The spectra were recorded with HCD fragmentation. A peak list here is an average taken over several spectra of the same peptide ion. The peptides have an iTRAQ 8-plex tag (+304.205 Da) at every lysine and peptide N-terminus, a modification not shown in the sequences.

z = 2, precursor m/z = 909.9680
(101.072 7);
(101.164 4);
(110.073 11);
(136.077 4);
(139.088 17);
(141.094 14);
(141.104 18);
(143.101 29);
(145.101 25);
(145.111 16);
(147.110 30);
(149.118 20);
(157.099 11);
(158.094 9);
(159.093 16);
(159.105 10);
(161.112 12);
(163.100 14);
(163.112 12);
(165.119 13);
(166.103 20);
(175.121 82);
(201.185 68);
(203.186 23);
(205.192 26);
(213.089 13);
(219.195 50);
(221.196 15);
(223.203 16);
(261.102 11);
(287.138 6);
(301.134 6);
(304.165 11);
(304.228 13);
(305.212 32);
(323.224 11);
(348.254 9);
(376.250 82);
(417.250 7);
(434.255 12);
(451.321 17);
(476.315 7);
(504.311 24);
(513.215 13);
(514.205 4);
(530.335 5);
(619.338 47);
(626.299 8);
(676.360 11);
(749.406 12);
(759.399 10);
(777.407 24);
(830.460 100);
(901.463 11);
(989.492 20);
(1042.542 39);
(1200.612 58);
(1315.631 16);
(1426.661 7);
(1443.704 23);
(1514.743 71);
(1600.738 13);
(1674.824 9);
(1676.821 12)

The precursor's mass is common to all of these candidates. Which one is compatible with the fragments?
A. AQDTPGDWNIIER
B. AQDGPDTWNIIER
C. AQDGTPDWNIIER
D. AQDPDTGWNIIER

Select C (AQDGTPDWNIIER).

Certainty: 0.99
What each peak is:
830.46: y6
376.25: b1
175.12: y1
1200.61: y10
619.34: b3
1042.54: y8
305.21: intact tag
504.31: b2
777.41: b5
1443.70: y12
989.49: b7
1315.63: y11
159.09: imm(W)
513.22: PDWN internal
213.09: PD internal
749.41: a5
304.17: y2
676.36: b4
901.46: precursor-17(2+)
759.40: b5-18
348.25: a1
158.09: y1-17
626.30: PDWNI internal
1426.66: y12-17
417.25: y3
476.32: a2
101.07: imm(Q)
301.13: WN internal
287.14: y2-17
530.34: y4